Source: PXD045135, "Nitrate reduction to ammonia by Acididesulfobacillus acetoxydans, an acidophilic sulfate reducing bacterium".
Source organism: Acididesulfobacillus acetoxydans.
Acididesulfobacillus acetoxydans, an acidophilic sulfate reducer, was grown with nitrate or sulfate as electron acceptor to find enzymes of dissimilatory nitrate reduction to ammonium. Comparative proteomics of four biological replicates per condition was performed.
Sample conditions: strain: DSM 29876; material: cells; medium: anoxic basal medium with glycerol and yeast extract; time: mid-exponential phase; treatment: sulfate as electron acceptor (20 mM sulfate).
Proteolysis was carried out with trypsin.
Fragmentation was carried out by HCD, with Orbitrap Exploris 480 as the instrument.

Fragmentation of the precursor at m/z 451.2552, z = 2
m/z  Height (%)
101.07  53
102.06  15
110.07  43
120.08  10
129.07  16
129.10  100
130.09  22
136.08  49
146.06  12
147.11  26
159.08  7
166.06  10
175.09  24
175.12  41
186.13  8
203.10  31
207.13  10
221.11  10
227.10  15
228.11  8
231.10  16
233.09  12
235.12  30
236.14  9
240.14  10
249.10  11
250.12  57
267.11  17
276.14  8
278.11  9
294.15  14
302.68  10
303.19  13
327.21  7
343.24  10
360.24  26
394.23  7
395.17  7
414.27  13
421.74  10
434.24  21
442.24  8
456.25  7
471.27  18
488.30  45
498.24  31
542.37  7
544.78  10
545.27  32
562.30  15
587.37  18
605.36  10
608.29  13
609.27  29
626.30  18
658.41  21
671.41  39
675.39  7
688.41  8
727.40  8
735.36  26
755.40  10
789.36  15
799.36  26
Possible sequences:
1. TEEKAPVK	99%
Mods: none
Backbone bonds with an ion: 5 of 7
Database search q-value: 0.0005
Taxon: Acididesulfobacillus acetoxydans
Cleavage: one end was not made by the enzyme
Order not fixed by the main ion series: T1-E2, P6-V7
What each peak is: 147.11 [y1]; 343.24 [y3]; 414.27 [y4]; 542.37 [y5]; 671.41 [y6]; 231.10 [b2]; 755.40 [b7]; 129.10 [y1-H2O]; 130.09 [y1-NH3]; 327.21 [y6-H2O^2]; 203.10 [a2]; 727.40 [a7]; 102.06 [E immonium]